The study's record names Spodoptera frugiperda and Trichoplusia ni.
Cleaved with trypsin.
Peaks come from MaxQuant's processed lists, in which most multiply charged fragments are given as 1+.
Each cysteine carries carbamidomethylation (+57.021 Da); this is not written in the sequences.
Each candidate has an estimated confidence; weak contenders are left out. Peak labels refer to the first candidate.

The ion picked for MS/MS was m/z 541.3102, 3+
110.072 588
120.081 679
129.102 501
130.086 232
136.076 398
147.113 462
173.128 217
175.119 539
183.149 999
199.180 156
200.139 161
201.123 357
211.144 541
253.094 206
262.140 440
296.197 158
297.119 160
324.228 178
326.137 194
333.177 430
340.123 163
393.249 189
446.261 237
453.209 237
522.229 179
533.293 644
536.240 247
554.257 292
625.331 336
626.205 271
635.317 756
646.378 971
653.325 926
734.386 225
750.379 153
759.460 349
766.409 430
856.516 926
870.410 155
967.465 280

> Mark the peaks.
147.11 = y_1, 262.14 = y_2, 333.18 = y_3, 446.26 = y_4, 533.29 = y_5, 646.38 = y_6, 759.46 = y_7, 856.52 = y_8, 201.12 = b_2, 453.21 = b_4, 554.26 = b_5, 653.33 = b_6, 766.41 = b_7, 129.10 = y_1-H2O, 130.09 = y_1-NH3, 635.32 = b_6-H2O, 173.13 = a_2, 625.33 = a_6, 183.15 = int LP-CO, 211.14 = int LP, 253.09 = int HD, 324.23 = int LPI, 340.12 = int SHD, 110.07 = immonium H

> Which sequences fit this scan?
ISHDTVLPILSLADK (prob. 99%)

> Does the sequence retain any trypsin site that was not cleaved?
None were missed.

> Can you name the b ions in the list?
b2, b4, b5, b6 and b7.